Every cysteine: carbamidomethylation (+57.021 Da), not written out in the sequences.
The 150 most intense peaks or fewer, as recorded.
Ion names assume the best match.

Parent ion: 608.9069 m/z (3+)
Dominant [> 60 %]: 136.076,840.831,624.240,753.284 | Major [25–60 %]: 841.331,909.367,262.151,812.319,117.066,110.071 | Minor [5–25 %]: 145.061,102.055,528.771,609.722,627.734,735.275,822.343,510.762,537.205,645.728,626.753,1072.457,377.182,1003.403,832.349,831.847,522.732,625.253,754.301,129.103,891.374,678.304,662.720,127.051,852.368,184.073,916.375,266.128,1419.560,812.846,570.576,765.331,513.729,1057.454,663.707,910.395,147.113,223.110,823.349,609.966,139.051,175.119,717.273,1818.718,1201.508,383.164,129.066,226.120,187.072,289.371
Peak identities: 175.119 = y1, 262.151 = y2, 377.182 = y3, 537.205 = y4, 624.240 = y5, 753.284 = y6, 812.319 = y13++, 840.831 = y14++, 145.061 = b2, 822.343 = b8, 909.367 = b9, 735.275 = y6-H2O, 1419.560 = y11-H2O, 127.051 = b2-H2O, 184.073 = b3-H2O, 117.066 = a2, 187.072 = internal GE, 102.055 = imm(E), 136.076 = imm(Y), 823.349 = b8 iso1, 841.331 = y14++ iso1
Rank 1: GSGGERYDSYESCDSR, probability 99%
Molecular formula: C71H105N23O32S
Theoretical neutral mass: 1823.7017 Da
Error: -1.5 ppm
Matched intensity: 62%
Cleavages seen: 10 of 15
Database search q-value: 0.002
Protein: A-kinase anchor protein 8-like (AKAP8L, Q9ULX6)
Organism: Homo sapiens
Neutral mass: 1823.699 Da
Specificity: one end was not made by the enzyme
Residues whose order the peaks leave open: G1-S2, G4-D8

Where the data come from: Sample: Homo sapiens. Conditions of this sample: strain: HEK293T; material: cells, anti-FLAG immunoprecipitate (DVL3 gel band); genotype: FLAG-DVL3 overexpression; treatment: RIPK4 co-expression; extract: TiO2 phosphopeptide enrichment. Peptides were generated by digestion with trypsin. Spectra were acquired by HCD fragmentation; the instrument was LTQ Orbitrap Elite.